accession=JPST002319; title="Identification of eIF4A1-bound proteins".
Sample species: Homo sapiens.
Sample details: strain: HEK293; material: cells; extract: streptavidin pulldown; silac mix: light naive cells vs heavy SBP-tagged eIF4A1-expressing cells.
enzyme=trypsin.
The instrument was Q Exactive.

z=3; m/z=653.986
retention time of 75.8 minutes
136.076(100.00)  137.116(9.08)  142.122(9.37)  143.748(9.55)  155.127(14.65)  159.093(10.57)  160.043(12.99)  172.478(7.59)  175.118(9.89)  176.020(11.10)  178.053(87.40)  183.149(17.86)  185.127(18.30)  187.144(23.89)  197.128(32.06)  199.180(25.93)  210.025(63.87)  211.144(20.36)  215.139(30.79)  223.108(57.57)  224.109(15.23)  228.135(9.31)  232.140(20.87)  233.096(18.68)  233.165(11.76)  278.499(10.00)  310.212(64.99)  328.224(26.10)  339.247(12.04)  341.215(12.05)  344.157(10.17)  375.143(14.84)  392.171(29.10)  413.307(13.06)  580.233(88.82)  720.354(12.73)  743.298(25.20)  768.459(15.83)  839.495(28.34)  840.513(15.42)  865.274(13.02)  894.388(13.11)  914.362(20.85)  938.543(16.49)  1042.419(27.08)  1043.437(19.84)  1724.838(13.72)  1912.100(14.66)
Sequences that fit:
* ITLIIGGSYGAGNYGMC(+57.02)GR [0.99]
PTMs: carbamidomethylation on C17
Chemical formula: C84H134N24O26S2
Share of listed intensity explained: 45%
Bond coverage: 9 of 18
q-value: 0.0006
Source protein: Methylcrotonoyl-CoA carboxylase beta chain, mitochondrial (MCCC2, Q9HCC0)
Observed mass: 1958.936 Da
Stretches of unproven order: I1-T2, I4-Y9, G10-A11, G12-N13, G15-M16
Peak identities: 136.076 imm(Y); 175.118 y1; 187.144 a2; 197.128 b2-H2O; 215.139 b2; 228.135 internal-IGG; 232.140 y2; 310.212 b3-H2O; 328.224 b3; 375.143 y3-NH3; 392.171 y3; 580.233 y5; 743.298 y6; 914.362 y8; 1042.419 y10